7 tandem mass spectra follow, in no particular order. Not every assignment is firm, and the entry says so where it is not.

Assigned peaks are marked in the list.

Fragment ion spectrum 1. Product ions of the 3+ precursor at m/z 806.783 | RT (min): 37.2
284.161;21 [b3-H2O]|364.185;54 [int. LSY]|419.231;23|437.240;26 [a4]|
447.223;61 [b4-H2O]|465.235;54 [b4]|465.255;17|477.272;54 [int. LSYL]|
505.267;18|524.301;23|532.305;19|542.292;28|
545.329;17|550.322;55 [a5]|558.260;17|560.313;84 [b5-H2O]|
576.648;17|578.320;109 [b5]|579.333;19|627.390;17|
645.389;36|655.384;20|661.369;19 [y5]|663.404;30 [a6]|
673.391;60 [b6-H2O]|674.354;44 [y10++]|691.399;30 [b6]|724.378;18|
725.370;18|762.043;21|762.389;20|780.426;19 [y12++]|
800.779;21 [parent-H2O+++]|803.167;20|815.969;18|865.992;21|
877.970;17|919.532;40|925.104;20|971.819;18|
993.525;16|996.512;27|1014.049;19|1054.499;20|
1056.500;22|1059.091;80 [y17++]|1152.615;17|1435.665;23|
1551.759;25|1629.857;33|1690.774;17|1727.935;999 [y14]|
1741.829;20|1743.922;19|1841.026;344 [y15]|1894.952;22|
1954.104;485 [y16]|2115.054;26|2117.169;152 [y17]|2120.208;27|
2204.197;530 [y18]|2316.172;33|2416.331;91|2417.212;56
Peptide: TLSYLLPAIVHINH(cam)QPFLER
Confidence: 20%
Close rivals: TLSYLLPAIVH(cam)INHQPFLER, probability 20%
Precursor neutral mass: 2417.327 Da

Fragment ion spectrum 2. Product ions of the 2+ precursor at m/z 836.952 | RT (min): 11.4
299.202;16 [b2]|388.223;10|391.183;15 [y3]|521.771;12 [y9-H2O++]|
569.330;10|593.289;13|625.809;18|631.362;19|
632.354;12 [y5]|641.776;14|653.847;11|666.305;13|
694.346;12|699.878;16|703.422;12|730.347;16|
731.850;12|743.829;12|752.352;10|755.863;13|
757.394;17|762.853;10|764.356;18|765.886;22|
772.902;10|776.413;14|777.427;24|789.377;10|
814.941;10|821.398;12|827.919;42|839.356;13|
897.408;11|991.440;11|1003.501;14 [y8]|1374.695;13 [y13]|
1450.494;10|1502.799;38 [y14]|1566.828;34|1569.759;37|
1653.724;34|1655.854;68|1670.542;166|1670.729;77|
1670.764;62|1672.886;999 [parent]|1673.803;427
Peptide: (cam)-LKGGSLGENQIKDEK
Confidence: 30%
Close rivals: LK(cam)GGSLGENQIKDEK, probability 5%
Precursor neutral mass: 1671.889 Da

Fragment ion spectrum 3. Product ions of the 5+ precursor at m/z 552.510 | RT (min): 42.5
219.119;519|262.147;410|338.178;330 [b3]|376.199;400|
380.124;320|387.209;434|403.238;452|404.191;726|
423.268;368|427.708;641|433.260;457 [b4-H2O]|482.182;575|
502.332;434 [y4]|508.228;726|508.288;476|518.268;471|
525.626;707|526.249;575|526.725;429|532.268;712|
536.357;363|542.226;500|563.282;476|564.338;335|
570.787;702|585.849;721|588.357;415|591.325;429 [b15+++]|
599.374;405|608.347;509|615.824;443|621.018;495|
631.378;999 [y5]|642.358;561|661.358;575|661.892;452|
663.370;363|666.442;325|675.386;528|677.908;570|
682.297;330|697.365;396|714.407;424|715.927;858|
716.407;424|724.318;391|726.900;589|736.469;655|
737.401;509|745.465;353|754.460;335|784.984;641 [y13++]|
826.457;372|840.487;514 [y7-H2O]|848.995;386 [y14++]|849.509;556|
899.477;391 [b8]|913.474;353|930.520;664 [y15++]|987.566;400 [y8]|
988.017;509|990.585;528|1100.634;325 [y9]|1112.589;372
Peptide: LHSLLGDYYQAIK(cam)VLENIELNKK
Confidence: 20%
Close rivals: (cam)-LHSLLGDYYQAIKVLENIELNKK, probability 10%
Precursor neutral mass: 2757.514 Da

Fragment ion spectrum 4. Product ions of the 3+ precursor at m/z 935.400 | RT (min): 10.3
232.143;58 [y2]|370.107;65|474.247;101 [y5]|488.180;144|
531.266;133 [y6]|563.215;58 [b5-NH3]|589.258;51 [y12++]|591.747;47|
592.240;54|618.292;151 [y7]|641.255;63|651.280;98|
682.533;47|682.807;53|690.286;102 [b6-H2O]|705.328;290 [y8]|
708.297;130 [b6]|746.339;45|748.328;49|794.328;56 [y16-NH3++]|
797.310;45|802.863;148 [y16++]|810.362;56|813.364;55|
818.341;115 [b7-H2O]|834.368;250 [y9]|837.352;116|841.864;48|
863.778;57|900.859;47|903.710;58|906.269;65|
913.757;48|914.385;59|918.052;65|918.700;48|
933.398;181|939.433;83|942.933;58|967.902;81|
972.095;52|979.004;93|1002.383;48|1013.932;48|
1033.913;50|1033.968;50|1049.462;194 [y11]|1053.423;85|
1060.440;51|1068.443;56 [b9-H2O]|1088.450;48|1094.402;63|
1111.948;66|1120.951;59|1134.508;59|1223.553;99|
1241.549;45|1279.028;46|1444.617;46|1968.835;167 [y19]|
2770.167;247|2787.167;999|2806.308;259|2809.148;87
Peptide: (cam)-QSSYGQQSYNNQGQQNTESSGGQGGR
Confidence: 35%
Close rivals: nothing close
Precursor neutral mass: 2803.178 Da

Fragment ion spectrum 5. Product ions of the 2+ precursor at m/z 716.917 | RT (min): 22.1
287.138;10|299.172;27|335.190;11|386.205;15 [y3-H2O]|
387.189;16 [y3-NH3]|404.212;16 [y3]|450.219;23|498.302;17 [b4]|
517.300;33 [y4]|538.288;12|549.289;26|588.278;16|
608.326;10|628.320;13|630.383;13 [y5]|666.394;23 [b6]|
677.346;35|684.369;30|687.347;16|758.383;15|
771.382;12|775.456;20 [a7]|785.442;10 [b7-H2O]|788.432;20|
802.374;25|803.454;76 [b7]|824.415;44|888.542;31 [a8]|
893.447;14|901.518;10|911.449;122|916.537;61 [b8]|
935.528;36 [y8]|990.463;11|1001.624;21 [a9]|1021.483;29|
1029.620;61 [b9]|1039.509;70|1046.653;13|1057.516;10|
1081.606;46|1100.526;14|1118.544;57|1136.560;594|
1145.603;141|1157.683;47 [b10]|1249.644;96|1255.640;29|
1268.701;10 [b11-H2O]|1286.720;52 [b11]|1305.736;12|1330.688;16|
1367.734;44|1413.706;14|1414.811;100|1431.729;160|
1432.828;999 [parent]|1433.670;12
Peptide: EVIRPAHILQEK
Confidence: 90%
Close rivals: nothing close
Mods: none | Elemental formula: C64H109N19O18 | Calculated monoisotopic mass: 1431.8198 Da | Matched intensity: 44% | Bonds covered: 7 of 11 | Precursor neutral mass: 1431.819 Da | Stretches of unproven order: E1-R4, P5-A6

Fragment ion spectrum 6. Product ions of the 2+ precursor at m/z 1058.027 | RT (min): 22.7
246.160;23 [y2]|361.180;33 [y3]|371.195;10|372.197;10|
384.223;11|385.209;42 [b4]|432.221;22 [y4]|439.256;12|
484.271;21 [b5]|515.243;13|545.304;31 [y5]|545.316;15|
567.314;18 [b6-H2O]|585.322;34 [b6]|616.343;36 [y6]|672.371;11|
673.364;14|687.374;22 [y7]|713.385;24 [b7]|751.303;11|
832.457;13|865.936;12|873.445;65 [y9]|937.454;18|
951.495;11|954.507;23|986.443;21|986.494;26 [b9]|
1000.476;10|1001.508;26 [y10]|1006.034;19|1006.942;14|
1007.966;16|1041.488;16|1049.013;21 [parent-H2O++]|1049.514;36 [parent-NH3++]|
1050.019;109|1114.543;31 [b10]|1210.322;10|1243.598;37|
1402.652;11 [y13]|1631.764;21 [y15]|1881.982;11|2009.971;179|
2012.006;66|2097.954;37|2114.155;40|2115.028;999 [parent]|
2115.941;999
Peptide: LEAAVTQSE(cam)QQGEAALADAR
Confidence: 70%
Close rivals: nothing close
Precursor neutral mass: 2114.039 Da

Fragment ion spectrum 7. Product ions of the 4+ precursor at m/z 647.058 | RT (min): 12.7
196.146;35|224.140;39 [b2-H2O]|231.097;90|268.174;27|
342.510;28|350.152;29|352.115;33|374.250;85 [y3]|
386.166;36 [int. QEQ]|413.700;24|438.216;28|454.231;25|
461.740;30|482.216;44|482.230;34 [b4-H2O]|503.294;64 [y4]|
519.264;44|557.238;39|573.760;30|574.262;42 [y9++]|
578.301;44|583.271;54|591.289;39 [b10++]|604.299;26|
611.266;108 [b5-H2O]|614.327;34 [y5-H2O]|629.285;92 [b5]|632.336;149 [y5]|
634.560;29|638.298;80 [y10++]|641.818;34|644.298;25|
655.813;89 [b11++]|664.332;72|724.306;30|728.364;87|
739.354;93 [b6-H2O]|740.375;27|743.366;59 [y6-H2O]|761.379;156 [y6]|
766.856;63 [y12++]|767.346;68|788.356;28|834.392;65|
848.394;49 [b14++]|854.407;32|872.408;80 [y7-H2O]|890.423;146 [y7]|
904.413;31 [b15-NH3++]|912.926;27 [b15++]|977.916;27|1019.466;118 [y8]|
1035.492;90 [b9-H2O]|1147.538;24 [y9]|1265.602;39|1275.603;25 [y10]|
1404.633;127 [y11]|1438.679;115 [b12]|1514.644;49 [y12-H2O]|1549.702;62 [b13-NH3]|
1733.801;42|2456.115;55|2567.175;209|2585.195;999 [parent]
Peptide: QLEEEKNS(-h2o)LQEQQEEEEEARK
Confidence: 40%
Close rivals: QLE(-h2o)EEKNSLQEQQEEEEEARK, probability 15%; QLEE(-h2o)EKNSLQEQQEEEEEARK, probability 15%; QLEEE(-h2o)KNSLQEQQEEEEEARK, probability 15%
Precursor neutral mass: 2584.203 Da

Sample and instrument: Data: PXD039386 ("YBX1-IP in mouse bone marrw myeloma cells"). Origin (species): Mus musculus. Proteins interacting with YBX1 were immunoprecipitated from total lysate of mouse bone marrow myeloma cells using a YBX1 antibody and identified by mass spectrometry. Sample details: material: bone marrow myeloma cells; treatment: immunoprecipitation with anti-YBX1 antibody; extract: YBX1 immunoprecipitate, in-gel trypsin digest. Cleavage enzyme: trypsin. Spectra were recorded on Q Exactive HF using CID fragmentation.